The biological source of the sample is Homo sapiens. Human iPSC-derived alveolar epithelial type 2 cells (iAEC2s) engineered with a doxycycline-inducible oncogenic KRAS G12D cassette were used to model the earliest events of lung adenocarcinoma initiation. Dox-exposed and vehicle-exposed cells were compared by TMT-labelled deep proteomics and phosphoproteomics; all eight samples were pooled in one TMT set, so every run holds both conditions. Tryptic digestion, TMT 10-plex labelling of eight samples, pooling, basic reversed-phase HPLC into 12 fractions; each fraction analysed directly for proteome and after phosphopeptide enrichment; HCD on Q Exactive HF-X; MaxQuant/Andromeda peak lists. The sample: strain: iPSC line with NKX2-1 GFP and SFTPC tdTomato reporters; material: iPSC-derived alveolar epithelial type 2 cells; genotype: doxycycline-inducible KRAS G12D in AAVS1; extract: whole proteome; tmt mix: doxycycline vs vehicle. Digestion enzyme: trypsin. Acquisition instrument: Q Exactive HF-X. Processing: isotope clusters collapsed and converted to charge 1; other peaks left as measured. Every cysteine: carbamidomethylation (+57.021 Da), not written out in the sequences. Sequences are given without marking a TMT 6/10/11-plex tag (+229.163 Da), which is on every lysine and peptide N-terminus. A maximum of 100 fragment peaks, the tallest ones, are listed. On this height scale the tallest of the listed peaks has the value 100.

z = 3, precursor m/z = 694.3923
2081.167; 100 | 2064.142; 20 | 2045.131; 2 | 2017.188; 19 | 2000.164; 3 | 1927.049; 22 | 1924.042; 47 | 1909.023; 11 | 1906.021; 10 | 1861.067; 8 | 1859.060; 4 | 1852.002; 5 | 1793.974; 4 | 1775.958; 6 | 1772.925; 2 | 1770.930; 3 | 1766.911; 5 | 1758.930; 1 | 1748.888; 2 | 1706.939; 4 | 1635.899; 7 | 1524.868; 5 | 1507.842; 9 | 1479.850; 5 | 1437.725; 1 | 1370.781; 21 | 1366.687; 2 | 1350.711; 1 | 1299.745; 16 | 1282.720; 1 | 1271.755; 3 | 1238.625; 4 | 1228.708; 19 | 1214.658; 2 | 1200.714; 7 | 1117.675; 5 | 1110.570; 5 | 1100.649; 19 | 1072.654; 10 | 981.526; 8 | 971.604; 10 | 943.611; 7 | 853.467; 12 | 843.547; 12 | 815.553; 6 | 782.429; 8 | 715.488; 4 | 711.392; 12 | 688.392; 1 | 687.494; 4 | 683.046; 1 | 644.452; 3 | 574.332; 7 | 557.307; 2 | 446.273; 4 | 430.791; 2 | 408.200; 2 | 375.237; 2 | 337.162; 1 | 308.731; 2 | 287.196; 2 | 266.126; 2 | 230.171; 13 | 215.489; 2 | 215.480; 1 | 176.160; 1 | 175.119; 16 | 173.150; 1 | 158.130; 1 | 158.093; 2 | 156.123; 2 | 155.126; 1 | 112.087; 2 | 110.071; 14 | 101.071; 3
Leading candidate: GKAQQEQAAHQASLR [very high]
Modifications: only the fixed ones
Chemical formula: C82[13C]8H151N27[15N]2O27
Calculated mass: 2080.1543 Da
Bond coverage: 13 of 14
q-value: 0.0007
Protein: Transforming acidic coiled-coil-containing protein 2 (TACC2, O95359)
Protein positions: 2897-2911
Neutral mass: 2080.155 Da
Fragment annotation: {"101.071": "imm(Q)", "110.071": "imm(H)", "112.087": "imm(R-NH3)", "158.093": "y1-NH3", "175.119": "y1", "230.171": "tag ion", "266.126": "internal HQ", "337.162": "internal AHQ", "375.237": "y3", "408.200": "internal QAAH", "446.273": "y4", "557.307": "y5-NH3", "574.332": "y5", "644.452": "b2", "687.494": "a3", "688.392": "prec-H2O 3+", "711.392": "y6", "715.488": "b3", "782.429": "y7", "815.553": "a4", "843.547": "b4", "853.467": "y8", "943.611": "a5", "971.604": "b5", "981.526": "y9", "1072.654": "a6", "1100.649": "b6", "1110.570": "y10", "1200.714": "a7", "1228.708": "b7", "1238.625": "y11", "1271.755": "a8", "1282.720": "b8-NH3", "1299.745": "b8", "1366.687": "y12", "1370.781": "b9", "1437.725": "y13", "1479.850": "a10", "1507.842": "b10", "1635.899": "b11", "1706.939": "b12", "1775.958": "b13-H2O", "1793.974": "b13", "2081.167": "prec"}